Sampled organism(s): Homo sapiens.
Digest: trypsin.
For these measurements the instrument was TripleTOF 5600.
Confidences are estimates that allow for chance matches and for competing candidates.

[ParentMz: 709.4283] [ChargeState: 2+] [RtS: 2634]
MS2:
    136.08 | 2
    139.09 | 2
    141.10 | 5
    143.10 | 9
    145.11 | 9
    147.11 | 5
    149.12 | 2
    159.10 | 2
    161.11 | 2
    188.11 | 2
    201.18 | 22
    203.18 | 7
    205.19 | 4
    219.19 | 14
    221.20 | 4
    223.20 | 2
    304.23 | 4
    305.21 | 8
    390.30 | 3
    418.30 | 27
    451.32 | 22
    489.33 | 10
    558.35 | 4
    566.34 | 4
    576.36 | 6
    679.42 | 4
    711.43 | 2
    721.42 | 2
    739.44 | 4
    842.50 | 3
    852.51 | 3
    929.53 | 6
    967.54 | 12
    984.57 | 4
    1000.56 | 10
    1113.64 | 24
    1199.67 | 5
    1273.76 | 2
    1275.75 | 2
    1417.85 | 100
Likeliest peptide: [iTRAQ8plex]-LASYLDK[iTRAQ8plex] (99%)
Mods: an iTRAQ 8-plex tag on the N-terminus and an iTRAQ 8-plex tag on K7 | Mass error: -1.2 ppm | Backbone bonds with an ion: 6 of 6
Fragment assignments: 1417.85 [precursor], 418.30 [b(1)], 451.32 [y(1)], 967.54 [b(6)], 489.33 [b(2)], 1000.56 [y(6)], 305.21 [whole tag], 929.53 [y(5)], 576.36 [b(3)], 739.44 [b(4)], 566.34 [y(2)], 679.42 [y(3)], 558.35 [b(3)-H2O], 390.30 [a(1)], 842.50 [y(4)], 852.51 [b(5)], 721.42 [b(4)-H2O], 136.08 [imm Y], 711.43 [a(4)]